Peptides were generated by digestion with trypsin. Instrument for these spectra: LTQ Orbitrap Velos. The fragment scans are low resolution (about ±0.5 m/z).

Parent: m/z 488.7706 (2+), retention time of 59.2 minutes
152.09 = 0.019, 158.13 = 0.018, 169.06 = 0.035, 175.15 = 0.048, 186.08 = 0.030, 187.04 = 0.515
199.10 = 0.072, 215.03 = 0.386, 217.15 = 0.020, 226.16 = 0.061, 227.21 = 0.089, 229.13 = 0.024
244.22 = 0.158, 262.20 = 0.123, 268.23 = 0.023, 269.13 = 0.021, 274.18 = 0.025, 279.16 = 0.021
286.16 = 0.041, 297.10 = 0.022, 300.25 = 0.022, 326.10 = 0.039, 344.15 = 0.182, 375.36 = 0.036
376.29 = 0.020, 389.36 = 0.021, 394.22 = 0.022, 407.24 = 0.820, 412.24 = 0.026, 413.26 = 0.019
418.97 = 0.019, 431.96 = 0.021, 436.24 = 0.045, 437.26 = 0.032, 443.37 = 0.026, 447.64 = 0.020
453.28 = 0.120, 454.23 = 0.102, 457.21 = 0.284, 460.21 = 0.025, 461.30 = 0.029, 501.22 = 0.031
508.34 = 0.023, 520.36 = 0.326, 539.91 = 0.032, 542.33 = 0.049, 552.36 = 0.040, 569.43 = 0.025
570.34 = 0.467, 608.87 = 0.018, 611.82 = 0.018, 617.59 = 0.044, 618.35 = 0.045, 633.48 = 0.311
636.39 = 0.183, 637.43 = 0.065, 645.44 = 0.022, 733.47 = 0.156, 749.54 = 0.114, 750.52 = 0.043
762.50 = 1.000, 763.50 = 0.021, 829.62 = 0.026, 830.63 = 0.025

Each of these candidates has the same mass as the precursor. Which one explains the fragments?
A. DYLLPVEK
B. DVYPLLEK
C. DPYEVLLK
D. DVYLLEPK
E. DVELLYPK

DVELLYPK, labeled E.

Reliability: 0.99
Annotated peaks:
244.22,y2
407.24,y3
520.36,y4
633.48,y5
762.50,y6
215.03,b2
344.15,b3
457.21,b4
570.34,b5
733.47,b6
226.16,y2-H2O
227.21,y2-NH3
326.10,b3-H2O
552.36,b5-H2O
187.04,a2
542.33,a5
763.50,y6 iso1